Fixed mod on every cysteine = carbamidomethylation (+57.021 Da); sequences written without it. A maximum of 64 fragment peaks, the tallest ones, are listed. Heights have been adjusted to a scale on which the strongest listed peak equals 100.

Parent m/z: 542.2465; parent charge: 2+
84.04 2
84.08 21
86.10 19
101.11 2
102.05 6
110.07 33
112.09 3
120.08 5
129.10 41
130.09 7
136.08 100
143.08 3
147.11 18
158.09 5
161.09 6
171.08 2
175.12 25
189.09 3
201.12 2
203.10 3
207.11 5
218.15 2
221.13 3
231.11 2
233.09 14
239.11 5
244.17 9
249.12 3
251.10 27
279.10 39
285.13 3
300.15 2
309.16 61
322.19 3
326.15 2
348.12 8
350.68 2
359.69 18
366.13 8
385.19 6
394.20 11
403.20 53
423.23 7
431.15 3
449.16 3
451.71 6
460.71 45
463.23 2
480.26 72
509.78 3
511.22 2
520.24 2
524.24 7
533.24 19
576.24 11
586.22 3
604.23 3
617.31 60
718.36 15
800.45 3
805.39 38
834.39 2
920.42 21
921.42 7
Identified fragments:
- y1, 175.12
- y2, 322.19
- y3, 423.23
- y4, 480.26
- y5, 617.31
- y5²⁺, 309.16
- y6, 718.36
- y6²⁺, 359.69
- y7, 805.39
- y7²⁺, 403.20
- y8, 920.42
- y8²⁺, 460.71
- b2, 279.10
- b3, 366.13
- b5, 604.23
- y1-NH3, 158.09
- y4-NH3, 463.23
- y5-H2O²⁺, 300.15
- y6-H2O²⁺, 350.68
- y7-H2O²⁺, 394.20
- y8-H2O²⁺, 451.71
- b3-H2O, 348.12
- b4-H2O, 449.16
- b5-H2O, 586.22
- a2, 251.10
- a5, 576.24
- precursor-H2O²⁺, 533.24
- int(ST-CO), 161.09
- int(ST-H2O), 171.08
- int(ST), 189.09
- int(TF-CO), 221.13
- int(TF-H2O), 231.11
- int(TH), 239.11
- int(TF), 249.12
- int(STH), 326.15
- Imm-H, 110.07
- Imm-R-NH3, 112.09
- Imm-F, 120.08
- Imm-Y, 136.08
Top hit: YDSTHGTFR (very strong, 99%)
Modified residues: none; Elemental formula: C47H66N14O16; Explained intensity: 79%; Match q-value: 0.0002; Order not shown by the fragments: none

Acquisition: Protease: trypsin.